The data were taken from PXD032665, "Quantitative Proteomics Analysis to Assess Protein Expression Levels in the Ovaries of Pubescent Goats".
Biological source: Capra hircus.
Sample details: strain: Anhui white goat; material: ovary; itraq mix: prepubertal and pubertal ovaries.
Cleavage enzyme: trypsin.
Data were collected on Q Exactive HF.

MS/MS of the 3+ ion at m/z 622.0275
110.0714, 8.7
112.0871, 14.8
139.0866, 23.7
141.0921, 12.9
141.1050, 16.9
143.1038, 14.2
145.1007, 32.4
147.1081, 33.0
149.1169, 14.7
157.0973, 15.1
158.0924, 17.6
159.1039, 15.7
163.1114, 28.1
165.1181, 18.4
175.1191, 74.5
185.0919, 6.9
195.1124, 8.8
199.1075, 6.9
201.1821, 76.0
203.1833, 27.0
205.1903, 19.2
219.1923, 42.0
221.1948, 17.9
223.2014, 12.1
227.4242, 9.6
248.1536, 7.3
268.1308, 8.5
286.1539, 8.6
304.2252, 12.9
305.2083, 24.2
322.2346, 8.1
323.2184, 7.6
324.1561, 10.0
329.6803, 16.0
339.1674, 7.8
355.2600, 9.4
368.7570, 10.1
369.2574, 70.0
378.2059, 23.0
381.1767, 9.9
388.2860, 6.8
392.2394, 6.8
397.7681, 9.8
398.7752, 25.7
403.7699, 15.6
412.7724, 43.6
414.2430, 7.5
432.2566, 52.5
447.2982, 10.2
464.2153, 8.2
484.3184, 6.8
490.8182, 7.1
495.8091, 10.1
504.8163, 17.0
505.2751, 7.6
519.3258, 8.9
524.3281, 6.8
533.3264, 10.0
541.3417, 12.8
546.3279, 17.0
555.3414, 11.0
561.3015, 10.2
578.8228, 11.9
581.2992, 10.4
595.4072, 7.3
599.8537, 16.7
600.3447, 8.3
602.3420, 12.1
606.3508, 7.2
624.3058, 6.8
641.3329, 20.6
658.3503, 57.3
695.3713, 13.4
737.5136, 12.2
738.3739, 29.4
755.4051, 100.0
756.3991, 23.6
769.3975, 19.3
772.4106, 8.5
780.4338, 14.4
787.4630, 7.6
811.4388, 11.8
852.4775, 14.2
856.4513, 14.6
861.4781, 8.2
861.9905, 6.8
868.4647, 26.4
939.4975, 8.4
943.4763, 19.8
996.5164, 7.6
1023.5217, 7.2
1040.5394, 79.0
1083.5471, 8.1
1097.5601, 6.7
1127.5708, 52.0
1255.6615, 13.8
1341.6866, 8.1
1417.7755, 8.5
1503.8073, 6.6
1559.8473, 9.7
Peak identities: Imm-R-NH3 = 112.0871, int. SP-CO = 157.0973, y1-NH3+ = 158.0924, y1+ = 175.1191, int. SP = 185.0919, int. PP = 195.1124, int. TP = 199.1075, int. PPE = 324.1561, y6++ = 329.6803, b1++ = 369.2574, y7++ = 378.2059, int. PPEG = 381.1767, b2-H2O++ = 403.7699, b2++ = 412.7724, y4-H2O+ = 414.2430, y4+ = 432.2566, b4-H2O++ = 495.8091, b4++ = 504.8163, b5++ = 555.3414, y5+ = 561.3015, y6-NH3+ = 641.3329, y6+ = 658.3503, b1+ = 737.5136, y7-NH3+ = 738.3739, y7+ = 755.4051, y8+ = 856.4513, y9+ = 943.4763, y10-NH3+ = 1023.5217, y10+ = 1040.5394, y11+ = 1127.5708
Ranked matches: {"[+304.2054]-K[+304.2054]SPSTPPEGTVR": "confident, 99%"}
Formula: C67[13C]14H138N22[15N]2O25
Precursor mass error: -3.7 ppm
Intensity explained: 46%
Cleavages seen: 9 of 11
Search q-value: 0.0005
Measured neutral mass: 1863.061 Da
Residues the ladder does not order: G9-V11